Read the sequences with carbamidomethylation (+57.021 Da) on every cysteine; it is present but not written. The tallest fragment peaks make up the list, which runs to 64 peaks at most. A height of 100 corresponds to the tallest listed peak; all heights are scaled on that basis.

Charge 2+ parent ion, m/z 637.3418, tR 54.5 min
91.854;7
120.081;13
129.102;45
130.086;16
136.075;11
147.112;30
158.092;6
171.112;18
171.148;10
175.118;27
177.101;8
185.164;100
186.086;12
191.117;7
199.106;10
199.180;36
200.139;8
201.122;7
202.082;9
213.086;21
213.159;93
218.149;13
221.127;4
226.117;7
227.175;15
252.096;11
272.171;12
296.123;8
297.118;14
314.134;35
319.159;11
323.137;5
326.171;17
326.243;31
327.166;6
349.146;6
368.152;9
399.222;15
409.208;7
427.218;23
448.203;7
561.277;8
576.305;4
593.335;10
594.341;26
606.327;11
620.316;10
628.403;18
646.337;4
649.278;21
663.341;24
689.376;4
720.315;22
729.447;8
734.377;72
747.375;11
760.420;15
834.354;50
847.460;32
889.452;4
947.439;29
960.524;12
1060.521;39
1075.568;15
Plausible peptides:
- TPDLIASQVSSR, 0.98
Chemical formula: C53H92N16O20
Precursor error: +1.3 ppm
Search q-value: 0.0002
Source protein: Protein FMP25, mitochondrial (FMP25, Q08023)
Residues: 254-265
Order taken from the database: T1-P2, Q8-S11
Matched peaks: 175.118 [y1], 576.305 [y5], 663.341 [y6], 734.377 [y7], 847.460 [y8], 1075.568 [y10], 199.106 [b2], 314.134 [b3], 427.218 [b4], 158.092 [y1-17], 296.123 [b3-18], 409.208 [b4-18], 171.112 [a2], 399.222 [a4], 326.171 [int. PDL]
Probable co-eluting peptide: IVLLNASNEGDK (2+, m/z 636.84): 147.112 [y1], 213.159 [b2], 319.159 [y3], 326.243 [b3], 448.203 [y4], 649.278 [y6], 720.315 [y7], 834.354 [y8], 947.439 [y9], 1060.521 [y10]

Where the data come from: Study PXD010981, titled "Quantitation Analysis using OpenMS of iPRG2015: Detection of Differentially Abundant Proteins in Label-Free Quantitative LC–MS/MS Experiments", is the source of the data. The sample material stems from Saccharomyces cerevisiae. Sample details: strain: S288c (ATCC 204508); material: tryptic digest of whole cells with spiked-in protein digests; spike-in mixture: sample 1. The proteins were cleaved with trypsin. Mass spectrometer: Q Exactive. Fragmentation method: HCD.